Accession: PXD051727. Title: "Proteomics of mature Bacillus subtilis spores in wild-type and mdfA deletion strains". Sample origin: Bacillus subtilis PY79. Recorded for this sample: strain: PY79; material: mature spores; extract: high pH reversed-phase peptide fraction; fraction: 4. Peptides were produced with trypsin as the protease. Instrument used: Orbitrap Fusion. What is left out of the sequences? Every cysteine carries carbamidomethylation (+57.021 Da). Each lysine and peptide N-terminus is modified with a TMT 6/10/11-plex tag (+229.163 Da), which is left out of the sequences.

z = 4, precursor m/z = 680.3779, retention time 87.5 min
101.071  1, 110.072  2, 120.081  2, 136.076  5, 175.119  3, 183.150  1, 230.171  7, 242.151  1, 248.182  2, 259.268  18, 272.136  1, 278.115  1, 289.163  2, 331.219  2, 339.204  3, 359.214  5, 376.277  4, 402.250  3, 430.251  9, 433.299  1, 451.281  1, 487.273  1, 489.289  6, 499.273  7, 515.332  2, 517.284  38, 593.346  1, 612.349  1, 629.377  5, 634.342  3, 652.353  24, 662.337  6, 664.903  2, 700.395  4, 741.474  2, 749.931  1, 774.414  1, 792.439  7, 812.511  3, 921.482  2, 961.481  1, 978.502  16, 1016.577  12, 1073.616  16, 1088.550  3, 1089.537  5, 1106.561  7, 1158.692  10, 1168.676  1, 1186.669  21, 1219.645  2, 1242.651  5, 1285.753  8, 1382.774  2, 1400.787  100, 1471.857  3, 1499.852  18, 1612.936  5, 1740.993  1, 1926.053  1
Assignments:
y1 175.12
y2 289.16
y3 402.25
y4 515.33
y5 629.38
y6 792.44
y7 921.48
y8 978.50
y9 1106.56
y10 1219.65
b1 359.21
b2 430.25
b4++ 451.28
b5 1016.58
b8 1285.75
b9 1400.79
b10 1499.85
b11 1612.94
b12 1740.99
y2-NH3 272.14
y5-NH3 612.35
y8-NH3 961.48
y9-H2O 1088.55
y9-NH3 1089.54
b7-H2O 1168.68
b9-H2O 1382.77
a1 331.22
a10 1471.86
internal LQ 242.15
internal YN 278.12
Q immonium 101.07
Y immonium 136.08
cleaved tag 230.17
Candidate: EANKDGLVDVLQGEYNLLNR, firm
Calculated mass: 2717.4754 Da
Intensity explained: 57%
Bonds covered: 16 of 19
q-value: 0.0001
Source protein: Aldo-keto reductase IolS (iolS, P46336)
Neutral mass: 2717.482 Da
Order taken from the database: N3-K4, G6-V8